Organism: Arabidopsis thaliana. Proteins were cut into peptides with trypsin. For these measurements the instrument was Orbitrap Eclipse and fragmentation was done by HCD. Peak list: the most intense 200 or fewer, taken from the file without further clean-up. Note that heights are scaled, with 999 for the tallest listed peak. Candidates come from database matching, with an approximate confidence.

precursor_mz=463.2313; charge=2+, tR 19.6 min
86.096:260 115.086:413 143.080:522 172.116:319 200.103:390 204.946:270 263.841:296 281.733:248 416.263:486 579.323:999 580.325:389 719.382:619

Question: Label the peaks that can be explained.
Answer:
  86.096 imm(L/I)
  115.086 a2
  143.080 b2
  200.103 b3
  416.263 y4
  579.323 y5
  580.325 y5 13C
  719.382 y7-64

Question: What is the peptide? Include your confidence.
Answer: AAGM[Oxidation]YAGLR (very high)

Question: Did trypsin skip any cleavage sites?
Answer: No, none.